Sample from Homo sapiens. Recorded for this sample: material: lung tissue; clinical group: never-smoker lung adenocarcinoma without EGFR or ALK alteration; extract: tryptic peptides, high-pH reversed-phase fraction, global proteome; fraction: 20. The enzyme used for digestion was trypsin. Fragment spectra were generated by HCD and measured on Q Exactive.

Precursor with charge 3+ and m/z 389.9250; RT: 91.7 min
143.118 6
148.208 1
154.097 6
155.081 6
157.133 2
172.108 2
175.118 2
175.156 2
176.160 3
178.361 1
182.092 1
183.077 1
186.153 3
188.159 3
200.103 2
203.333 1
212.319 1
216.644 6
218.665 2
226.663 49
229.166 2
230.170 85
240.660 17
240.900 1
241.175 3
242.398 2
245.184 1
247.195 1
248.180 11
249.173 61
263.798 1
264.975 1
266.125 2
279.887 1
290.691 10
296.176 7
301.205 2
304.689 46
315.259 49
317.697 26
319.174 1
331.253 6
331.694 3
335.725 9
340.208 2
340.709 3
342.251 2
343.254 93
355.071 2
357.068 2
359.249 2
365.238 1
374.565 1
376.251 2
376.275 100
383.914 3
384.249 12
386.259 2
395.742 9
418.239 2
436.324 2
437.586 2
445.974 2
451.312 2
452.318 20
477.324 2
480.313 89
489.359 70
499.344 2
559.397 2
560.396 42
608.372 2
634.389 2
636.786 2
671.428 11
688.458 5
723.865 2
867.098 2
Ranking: {"(tmt)-AHLGALK(tmt)": "medium", "(tmt)-AHIGAIK(tmt)": "very low"}
Mass alone cannot separate the I and L versions.
Precursor neutral mass: 1166.753 Da
Fragment ions (best match): 376.275 = y1 | 489.359 = y2 | 245.184 = y2(2+) | 560.396 = y3 | 301.205 = b1 | 608.372 = b4 | 304.689 = b4(2+) | 340.208 = b5(2+) | 359.249 = y1-NH3 | 384.249 = precursor-NH3(3+) | 230.170 = intact tag